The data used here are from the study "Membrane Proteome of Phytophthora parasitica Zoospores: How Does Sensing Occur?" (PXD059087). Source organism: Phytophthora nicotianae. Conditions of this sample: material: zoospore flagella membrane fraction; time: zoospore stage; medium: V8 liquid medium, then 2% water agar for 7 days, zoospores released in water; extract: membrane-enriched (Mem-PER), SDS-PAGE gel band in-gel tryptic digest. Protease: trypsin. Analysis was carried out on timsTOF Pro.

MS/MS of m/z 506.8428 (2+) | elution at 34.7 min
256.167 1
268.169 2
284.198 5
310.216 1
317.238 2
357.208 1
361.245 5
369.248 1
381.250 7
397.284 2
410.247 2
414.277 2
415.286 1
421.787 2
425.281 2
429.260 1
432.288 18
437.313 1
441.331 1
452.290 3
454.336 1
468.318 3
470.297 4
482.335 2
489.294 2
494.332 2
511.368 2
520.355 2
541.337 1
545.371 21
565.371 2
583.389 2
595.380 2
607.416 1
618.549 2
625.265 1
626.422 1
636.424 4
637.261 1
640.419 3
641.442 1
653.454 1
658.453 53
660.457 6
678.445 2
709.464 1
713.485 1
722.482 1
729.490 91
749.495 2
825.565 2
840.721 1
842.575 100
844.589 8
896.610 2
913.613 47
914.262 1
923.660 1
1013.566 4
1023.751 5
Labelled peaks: y3 +TLK 361.245; y4 +A 432.288; y5 +L 545.371; y6 +L 658.453; y7 +A 729.490; y8 +L 842.575; y8²⁺ 421.787; y9 +A 913.613; b3 +VAL 284.198; b5 +AL 468.318; y4-H2O 414.277; int. ALA 256.167
Rank 1: VALALLATLK [0.99]
Mods: none
Calculated mass: 1011.6692 Da
Mass error: +1.8 ppm
Cleavages seen: 7 of 9
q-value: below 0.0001
Neutral mass: 1011.671 Da
Residues the ladder does not order: T8-K10